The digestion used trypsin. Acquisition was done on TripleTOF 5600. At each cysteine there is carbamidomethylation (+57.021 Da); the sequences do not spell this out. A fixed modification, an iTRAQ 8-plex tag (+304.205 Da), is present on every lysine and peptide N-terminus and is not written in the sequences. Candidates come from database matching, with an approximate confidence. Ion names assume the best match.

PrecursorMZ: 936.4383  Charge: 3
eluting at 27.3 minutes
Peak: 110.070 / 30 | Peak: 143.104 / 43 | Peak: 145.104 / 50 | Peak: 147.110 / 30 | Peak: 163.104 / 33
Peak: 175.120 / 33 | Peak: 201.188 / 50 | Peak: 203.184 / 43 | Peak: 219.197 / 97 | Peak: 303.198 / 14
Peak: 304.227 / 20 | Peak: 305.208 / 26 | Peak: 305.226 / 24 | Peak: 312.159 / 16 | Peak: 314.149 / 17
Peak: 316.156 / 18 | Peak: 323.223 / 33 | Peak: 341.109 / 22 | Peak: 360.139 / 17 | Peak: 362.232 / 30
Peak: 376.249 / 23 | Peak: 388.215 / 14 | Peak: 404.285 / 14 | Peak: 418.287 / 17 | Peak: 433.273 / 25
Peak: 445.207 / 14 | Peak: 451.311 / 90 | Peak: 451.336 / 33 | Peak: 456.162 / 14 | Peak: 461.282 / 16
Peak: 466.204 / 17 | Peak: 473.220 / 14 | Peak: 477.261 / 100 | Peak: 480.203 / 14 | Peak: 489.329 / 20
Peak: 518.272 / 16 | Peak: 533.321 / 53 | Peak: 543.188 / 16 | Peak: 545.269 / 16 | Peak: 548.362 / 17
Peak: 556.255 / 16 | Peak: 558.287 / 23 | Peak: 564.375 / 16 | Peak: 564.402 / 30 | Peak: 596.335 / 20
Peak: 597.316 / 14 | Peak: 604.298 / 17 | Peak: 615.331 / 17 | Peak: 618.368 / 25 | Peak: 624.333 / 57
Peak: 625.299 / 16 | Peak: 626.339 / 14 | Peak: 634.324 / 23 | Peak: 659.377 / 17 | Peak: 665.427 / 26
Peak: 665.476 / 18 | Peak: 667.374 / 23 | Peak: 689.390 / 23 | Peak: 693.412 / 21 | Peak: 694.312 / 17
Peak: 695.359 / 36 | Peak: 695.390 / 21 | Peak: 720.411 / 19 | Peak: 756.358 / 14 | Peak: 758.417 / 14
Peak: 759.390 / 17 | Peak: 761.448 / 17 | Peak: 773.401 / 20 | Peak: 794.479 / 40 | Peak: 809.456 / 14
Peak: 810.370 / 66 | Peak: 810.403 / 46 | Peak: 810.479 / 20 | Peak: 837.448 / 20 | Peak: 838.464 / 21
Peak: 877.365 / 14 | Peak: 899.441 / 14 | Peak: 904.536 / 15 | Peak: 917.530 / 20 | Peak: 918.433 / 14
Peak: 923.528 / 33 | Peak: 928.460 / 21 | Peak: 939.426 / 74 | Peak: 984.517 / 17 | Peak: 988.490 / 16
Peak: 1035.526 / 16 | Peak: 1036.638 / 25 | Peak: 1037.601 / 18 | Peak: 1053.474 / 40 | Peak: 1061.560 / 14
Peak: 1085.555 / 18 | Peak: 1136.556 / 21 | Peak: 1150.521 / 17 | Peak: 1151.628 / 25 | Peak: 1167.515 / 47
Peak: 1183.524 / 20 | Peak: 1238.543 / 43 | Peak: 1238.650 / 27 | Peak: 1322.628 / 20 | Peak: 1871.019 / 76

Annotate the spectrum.
y1 +K: 451.311
y2 +L: 564.402
y3 +T: 665.427
y4 +E: 794.479
y5 +E: 923.528
y6 +I: 1036.638
y7 +D: 1151.628
y8 +S: 1238.650
b1 +G: 362.232
b2 +D: 477.261
b3 +F: 624.333
b4 +A: 695.359
b5 +D: 810.403
b6 +E: 939.426
b7 +N: 1053.474
b8 +N: 1167.515
b9 +A: 1238.543
b8-NH3: 1150.521
b10-NH3: 1322.628
a3: 596.335
a4: 667.374
int. EET: 360.139
int. IEET: 473.220
tag ion: 305.208

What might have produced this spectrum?
GDFADENNATTESDIEETLK
Estimated probability: 0.99
Other candidates: none

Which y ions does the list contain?
y1, y2, y3, y4, y5, y6, y7 and y8.

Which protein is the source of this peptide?
phosphoenolpyruvate carboxylase (Ahy_A03g014768, A0A445DYI0), residues 123 to 142; it is shared, with other genes numbering 2.

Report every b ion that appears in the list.
b1, b2, b3, b4, b5, b6, b7, b8 and b9.